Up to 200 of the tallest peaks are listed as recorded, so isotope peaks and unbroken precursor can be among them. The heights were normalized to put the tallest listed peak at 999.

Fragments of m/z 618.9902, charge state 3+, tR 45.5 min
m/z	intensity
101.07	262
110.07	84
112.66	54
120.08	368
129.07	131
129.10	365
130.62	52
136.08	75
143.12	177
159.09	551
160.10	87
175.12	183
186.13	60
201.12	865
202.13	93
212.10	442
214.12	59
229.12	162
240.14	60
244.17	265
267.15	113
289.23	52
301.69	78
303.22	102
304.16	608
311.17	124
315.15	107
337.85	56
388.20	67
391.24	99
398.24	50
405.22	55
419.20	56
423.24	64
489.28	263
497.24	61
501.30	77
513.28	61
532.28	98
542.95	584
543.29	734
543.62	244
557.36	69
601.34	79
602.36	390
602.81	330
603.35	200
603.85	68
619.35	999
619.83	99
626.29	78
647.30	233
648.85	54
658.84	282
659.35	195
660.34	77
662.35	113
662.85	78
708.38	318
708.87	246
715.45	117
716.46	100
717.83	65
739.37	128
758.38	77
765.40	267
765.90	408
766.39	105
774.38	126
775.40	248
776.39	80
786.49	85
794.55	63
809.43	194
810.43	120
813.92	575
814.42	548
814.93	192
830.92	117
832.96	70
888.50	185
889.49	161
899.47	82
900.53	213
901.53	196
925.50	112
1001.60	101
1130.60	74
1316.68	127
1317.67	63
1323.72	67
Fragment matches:
ion	m/z
y1	175.12
y2	304.16
y3	419.20
y4	532.28
y5	647.30
y6	775.40
y6(2+)	388.20
y7	888.50
y8(2+)	501.30
y9	1130.60
y11	1316.68
y11(2+)	658.84
y12(2+)	708.38
y13(2+)	765.40
y14(2+)	813.92
y14(3+)	542.95
b2	229.12
b12(2+)	662.35
b14(2+)	776.39
y5-H2O(2+)	315.15
y6-NH3	758.38
a2	201.12
int. PNV	311.17
a2 isotope	202.13
y14(3+) isotope	543.29
y14(3+) 2nd isotope	543.62
y11(2+) isotope	659.35
b12(2+) isotope	662.85
y12(2+) isotope	708.87
y13(2+) isotope	765.90
y13(2+) 2nd isotope	766.39
y14(2+) isotope	814.42
y14(2+) 2nd isotope	814.93
Suggested sequence: DIPNVGEEILKDLDER, 99%
Modifications: none | Chemical formula: C79H131N21O30 | Monoisotopic mass: 1853.9371 Da | Precursor mass error: +6.3 ppm | Matched intensity: 49% | Residues the ladder does not order: D1-I2, G6-E7
Likely co-fragmented peptide: GAWLSTHGELPVEKTLTGVLVNAIIGEKR (5+, m/z 618.55): b2 129.07, y2 303.22, y4 489.28, y5 602.36, y6 715.45, y7 786.49, y8 900.53

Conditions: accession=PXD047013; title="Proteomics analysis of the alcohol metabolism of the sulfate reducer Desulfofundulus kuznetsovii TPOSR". Taxonomy: Desulfofundulus sp. TPOSR. The sample: strain: TPOSR (DSM 110707); genome: GCF_011393055.1; material: cells; treatment: lactate (20 mM) as electron donor; time: mid-exponential phase. Digestion: trypsin. The measurements used Orbitrap Exploris 480 as the mass spectrometer and HCD for fragmentation.